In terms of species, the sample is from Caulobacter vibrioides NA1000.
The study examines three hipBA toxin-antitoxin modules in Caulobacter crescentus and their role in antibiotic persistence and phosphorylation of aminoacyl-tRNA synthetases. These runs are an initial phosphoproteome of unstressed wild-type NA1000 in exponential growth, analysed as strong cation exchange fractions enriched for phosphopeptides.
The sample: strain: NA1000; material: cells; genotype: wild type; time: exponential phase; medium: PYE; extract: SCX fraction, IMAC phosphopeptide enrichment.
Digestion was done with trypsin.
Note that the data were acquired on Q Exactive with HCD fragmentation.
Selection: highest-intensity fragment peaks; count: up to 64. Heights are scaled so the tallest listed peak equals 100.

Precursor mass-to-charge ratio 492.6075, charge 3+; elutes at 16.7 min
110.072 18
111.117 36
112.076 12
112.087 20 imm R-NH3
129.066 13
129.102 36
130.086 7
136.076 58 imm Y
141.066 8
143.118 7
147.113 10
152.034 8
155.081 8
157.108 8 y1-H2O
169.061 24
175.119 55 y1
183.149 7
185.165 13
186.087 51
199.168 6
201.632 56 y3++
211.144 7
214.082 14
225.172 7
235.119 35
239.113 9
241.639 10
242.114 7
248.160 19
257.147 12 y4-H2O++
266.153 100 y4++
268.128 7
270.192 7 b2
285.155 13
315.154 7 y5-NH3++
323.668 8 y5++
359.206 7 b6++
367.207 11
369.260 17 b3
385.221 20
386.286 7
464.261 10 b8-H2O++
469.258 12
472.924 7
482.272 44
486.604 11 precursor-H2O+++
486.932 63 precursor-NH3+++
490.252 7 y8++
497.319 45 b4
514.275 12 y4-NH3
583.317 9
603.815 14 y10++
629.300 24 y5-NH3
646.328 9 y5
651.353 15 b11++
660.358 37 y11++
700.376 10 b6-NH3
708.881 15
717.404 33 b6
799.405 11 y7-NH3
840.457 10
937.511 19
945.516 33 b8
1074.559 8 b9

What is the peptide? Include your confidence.
#1 RLVQYGLDEARR - near certain

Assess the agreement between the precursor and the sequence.
Against the calculated m/z of 492.6074, the error is +0.1 ppm.

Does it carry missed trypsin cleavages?
Yes: after R1 and R11 (2 in all).

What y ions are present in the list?
y1, y3, y4, y5, y8, y10 and y11.

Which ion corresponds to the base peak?
The m/z 266.153 peak is y4++, meaning the last 4 residues (EARR), charge 2+.